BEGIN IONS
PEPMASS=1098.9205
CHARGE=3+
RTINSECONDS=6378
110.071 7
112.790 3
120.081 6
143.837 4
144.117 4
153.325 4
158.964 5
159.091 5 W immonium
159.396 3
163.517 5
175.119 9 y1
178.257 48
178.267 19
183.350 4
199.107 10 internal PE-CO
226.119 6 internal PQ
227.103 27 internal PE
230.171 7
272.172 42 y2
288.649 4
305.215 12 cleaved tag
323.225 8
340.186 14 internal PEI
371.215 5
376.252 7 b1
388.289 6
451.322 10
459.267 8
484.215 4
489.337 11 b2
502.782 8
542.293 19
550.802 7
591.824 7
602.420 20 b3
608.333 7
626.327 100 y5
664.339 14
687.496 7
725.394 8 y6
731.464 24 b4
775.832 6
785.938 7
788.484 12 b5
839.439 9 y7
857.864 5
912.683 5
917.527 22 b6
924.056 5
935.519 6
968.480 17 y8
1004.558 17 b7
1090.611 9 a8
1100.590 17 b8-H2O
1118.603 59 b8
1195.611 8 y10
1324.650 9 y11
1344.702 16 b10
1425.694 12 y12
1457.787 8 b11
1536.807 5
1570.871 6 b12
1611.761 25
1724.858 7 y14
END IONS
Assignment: [TMTpro]-ALLEGESNPEILIWTENIENVPQEPR, probability 0.90
Modifications: a TMTpro tag on the N-terminus; Elemental formula: C140[13C]7H233N35[15N]2O48; Monoisotopic mass: 3293.7104 Da; Precursor error: +8.9 ppm; Share of listed intensity explained: 64%; Bond coverage: 20 of 25; Protein: Synemin (Synm, Q70IV5); Residues: 313-338; Species: Mus musculus; Stretches of unproven order: P9-E10, I13-W14, N17-I18, P22-E24

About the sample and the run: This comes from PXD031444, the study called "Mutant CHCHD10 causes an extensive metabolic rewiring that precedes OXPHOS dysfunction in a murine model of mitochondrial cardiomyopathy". Organism: Mus musculus. The sample: material: heart. Proteins were subjected to digestion with trypsin. MS/MS on Orbitrap Fusion Lumos, fragmentation by HCD.